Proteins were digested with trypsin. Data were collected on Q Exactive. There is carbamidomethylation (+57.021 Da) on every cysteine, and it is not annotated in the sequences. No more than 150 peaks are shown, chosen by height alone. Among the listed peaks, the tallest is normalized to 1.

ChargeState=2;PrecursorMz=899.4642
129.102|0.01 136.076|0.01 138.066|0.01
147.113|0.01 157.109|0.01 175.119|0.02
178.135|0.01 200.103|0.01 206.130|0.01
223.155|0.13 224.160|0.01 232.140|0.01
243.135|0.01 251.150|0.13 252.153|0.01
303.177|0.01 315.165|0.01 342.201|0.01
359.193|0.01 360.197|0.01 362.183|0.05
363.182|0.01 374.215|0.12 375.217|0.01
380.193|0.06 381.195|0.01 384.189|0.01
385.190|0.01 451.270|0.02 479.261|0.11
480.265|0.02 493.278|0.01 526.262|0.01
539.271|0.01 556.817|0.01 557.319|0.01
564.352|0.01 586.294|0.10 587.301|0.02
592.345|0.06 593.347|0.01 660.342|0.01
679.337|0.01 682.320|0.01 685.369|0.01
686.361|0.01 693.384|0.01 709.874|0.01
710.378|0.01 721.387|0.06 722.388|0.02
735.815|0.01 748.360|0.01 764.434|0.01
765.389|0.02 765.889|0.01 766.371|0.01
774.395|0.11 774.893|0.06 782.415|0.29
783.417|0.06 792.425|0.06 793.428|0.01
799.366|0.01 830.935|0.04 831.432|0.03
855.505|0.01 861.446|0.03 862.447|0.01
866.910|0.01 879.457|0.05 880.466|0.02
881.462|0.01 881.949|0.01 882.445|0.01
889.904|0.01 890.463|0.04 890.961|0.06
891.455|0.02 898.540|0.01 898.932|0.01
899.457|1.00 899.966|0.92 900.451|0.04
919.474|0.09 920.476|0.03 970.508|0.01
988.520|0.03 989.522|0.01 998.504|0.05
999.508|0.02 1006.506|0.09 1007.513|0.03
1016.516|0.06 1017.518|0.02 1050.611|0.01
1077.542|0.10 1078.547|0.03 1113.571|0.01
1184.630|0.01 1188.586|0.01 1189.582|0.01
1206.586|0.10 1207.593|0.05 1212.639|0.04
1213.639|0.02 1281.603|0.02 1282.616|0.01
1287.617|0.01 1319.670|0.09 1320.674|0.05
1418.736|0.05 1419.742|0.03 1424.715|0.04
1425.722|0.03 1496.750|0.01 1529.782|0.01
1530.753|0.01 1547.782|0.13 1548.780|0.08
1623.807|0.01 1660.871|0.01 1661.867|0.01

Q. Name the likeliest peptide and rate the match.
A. HIEVIEASHPVPDAAGR
Certainty: 99%

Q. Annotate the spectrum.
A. 175.119 -> y1 | 232.140 -> y2 | 303.177 -> y3 | 374.215 -> y4 | 586.294 -> y6 | 685.369 -> y7 | 782.415 -> y8 | 919.474 -> y9 | 1006.506 -> y10 | 1077.542 -> y11 | 539.271 -> y11 2+ | 1206.586 -> y12 | 1319.670 -> y13 | 660.342 -> y13 2+ | 1418.736 -> y14 | 709.874 -> y14 2+ | 1547.782 -> y15 | 774.395 -> y15 2+ | 1660.871 -> y16 | 830.935 -> y16 2+ | 251.150 -> b2 | 380.193 -> b3 | 479.261 -> b4 | 592.345 -> b5 | 721.387 -> b6 | 792.425 -> b7 | 879.457 -> b8 | 1016.516 -> b9 | 1113.571 -> b10 | 1212.639 -> b11 | 1424.715 -> b13 | 1623.807 -> b16 | 157.109 -> y1-H2O | 765.389 -> y8-NH3 | 1188.586 -> y12-H2O | 1529.782 -> y15-H2O | 1530.753 -> y15-NH3 | 362.183 -> b3-H2O | 861.446 -> b8-H2O | 998.504 -> b9-H2O | 223.155 -> a2 | 451.270 -> a4 | 564.352 -> a5 | 764.434 -> a7 | 988.520 -> a9 | 890.463 -> prec-H2O 2+ | 200.103 -> int. AAG | 243.135 -> int. IE | 342.201 -> int. IEV | 224.160 -> a2 M+1 | 252.153 -> b2 M+1 | 375.217 -> y4 M+1 | 381.195 -> b3 M+1 | 480.265 -> b4 M+1 | 587.301 -> y6 M+1 | 593.347 -> b5 M+1 | 710.378 -> y14 2+ M+1 | 722.388 -> b6 M+1 | 774.893 -> y15 2+ M+1 | 783.417 -> y8 M+1 | 793.428 -> b7 M+1 | 831.432 -> y16 2+ M+1 | 862.447 -> b8-H2O M+1 | 880.466 -> b8 M+1 | 881.462 -> b8 M+2 | 890.961 -> prec-H2O 2+ M+1 | 891.455 -> prec-H2O 2+ M+2 | 920.476 -> y9 M+1 | 989.522 -> a9 M+1 | 999.508 -> b9-H2O M+1 | 1007.513 -> y10 M+1 | 1017.518 -> b9 M+1 | 1078.547 -> y11 M+1 | 1189.582 -> y12-H2O M+1 | 1207.593 -> y12 M+1 | 1213.639 -> b11 M+1 | 1320.674 -> y13 M+1 | 1419.742 -> y14 M+1 | 1425.722 -> b13 M+1 | 1548.780 -> y15 M+1 | 1661.867 -> y16 M+1